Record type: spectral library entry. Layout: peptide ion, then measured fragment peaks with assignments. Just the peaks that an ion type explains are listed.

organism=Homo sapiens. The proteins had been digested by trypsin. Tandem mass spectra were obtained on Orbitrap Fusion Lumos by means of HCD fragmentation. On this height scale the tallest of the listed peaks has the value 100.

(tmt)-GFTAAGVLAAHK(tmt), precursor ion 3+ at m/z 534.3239
110.071 [11] = imm H, 185.128 [3] = int LA, 209.103 [3] = int AH,
230.170 [18] = tag ion, 257.171 [39] = y2^2, 292.690 [15] = y3^2,
328.208 [10] = y4^2, 376.277 [50] = y1, 384.751 [10] = y5^2,
434.263 [3] = b2, 513.335 [46] = y2, 517.298 [2] = b3-H2O,
578.350 [2] = a4, 584.372 [34] = y3, 606.345 [23] = b4,
649.386 [2] = a5, 655.410 [32] = y4, 677.384 [15] = b5,
706.408 [2] = a6, 734.404 [100] = b6, 768.493 [14] = y5,
805.476 [13] = a7, 833.472 [63] = b7, 924.577 [2] = y7,
946.556 [13] = b8, 1017.591 [8] = b9, 1088.628 [7] = b10
Estimated confidence: secure, 99%